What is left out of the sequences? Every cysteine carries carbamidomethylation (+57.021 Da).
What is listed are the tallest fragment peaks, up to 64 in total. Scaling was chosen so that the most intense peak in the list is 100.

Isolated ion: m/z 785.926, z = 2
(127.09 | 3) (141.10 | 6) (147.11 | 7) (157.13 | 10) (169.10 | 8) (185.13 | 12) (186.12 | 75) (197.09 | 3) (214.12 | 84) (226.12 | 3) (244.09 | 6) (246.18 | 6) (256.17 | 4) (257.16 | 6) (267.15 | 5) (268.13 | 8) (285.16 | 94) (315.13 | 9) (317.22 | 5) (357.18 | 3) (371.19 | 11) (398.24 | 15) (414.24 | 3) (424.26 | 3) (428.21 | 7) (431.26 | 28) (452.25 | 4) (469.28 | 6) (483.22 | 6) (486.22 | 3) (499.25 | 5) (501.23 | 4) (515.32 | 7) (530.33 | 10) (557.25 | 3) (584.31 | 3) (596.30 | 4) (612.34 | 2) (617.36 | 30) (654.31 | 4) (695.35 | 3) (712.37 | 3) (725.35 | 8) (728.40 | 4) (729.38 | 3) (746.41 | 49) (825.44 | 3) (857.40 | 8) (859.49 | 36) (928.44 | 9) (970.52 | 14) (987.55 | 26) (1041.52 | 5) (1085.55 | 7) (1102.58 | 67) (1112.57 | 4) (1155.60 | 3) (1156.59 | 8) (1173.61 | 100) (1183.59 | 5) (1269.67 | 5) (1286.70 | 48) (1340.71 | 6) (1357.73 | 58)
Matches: {"NVALADQIESVNAVK": "99%"}
Chemical formula: C67H115N19O24
Share of listed intensity explained: 89%
Backbone bonds with an ion: 13 of 14
Fragment matches: 1173.61 = y11+, 285.16 = b3+, 214.12 = b2+, 186.12 = a2+, 1102.58 = y10+, 1357.73 = y13+, 746.41 = y7+, 1286.70 = y12+, 859.49 = y8+, 617.36 = y6+, 431.26 = y4+, 987.55 = y9+, 398.24 = b4+, 970.52 = y9-NH3+, 185.13 = int AL, 157.13 = int AL-CO, 530.33 = y5+, 315.13 = int ADQ, 268.13 = b3-NH3+, 1156.59 = y11-NH3+, 428.21 = int LADQ, 1085.55 = y10-NH3+, 147.11 = y1+, 246.18 = y2+, 1340.71 = y13-NH3+, 244.09 = int DQ, 469.28 = b5+, 257.16 = a3+, 317.22 = y3+, 1041.52 = b10+, 267.15 = b3-H2O+, 1269.67 = y12-NH3+, 256.17 = int ALA, 728.40 = y7-H2O+, 452.25 = b5-NH3+, 414.24 = y4-NH3+, 357.18 = int DQI, 197.09 = b2-NH3+, 486.22 = int DQIE, 825.44 = b8+, 712.37 = b7+, 1155.60 = y11-H2O+, 584.31 = b6+, 729.38 = y7-NH3+

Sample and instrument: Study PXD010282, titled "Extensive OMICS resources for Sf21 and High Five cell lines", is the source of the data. The study covers Spodoptera frugiperda and Trichoplusia ni. The sample: strain: High Five; material: cells; extract: tryptic peptides, high pH reversed-phase prefractionated; method: MaxQuant Andromeda peak list, HCD FTMS. enzyme=trypsin. The software merged each recognised isotope cluster into one peak at charge 1.